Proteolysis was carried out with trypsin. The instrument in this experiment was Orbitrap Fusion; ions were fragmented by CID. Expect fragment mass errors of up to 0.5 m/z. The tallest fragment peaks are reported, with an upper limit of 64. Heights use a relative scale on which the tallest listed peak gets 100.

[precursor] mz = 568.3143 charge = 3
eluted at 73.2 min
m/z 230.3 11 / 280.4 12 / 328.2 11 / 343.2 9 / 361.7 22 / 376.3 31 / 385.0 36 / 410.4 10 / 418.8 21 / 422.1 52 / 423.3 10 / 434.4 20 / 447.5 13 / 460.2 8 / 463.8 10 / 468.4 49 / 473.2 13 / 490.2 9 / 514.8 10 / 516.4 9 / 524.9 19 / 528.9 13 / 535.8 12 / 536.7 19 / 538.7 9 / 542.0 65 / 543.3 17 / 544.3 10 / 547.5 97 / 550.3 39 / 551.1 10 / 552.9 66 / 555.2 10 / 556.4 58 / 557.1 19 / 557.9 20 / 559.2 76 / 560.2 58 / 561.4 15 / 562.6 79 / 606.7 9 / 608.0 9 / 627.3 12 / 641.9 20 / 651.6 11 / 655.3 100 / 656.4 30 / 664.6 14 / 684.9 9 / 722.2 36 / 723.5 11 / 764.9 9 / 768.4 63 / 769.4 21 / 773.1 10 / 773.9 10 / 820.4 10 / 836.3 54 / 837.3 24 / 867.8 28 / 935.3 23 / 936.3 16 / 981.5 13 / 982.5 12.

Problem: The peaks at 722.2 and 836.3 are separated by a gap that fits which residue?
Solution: The residue mass of asparagine (N) is 114.0, which matches the gap of 114.1.

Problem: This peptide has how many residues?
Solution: Number of residues: 12.

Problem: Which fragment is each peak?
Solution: y3 (422.1), y4 (559.2), y5 (722.2), y5^2+ (361.7), y6 (836.3), y6^2+ (418.8), y7 (935.3), y8^2+ (524.9), b4 (655.3), b5 (768.4), b6^2+ (434.4), b7 (981.5), b10^2+ (684.9), b11^2+ (764.9), a4 (627.3), y7^2+ or y11^3+ (468.4), parent-H2O^3+ (562.6), y3 M+1 (423.3), b4 M+1 (656.4), b5 M+1 (769.4), y6 M+1 (837.3), y7 M+1 (936.3)

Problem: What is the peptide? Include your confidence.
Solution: {"(tmt)-ALQLLVNYHSC(cam)R": "99%"}

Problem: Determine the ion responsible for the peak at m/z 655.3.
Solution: m/z 655.3: b4, the first 4 residues (ALQL), charge 1+.

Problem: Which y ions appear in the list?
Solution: y3, y4, y5, y6, y7 and y8.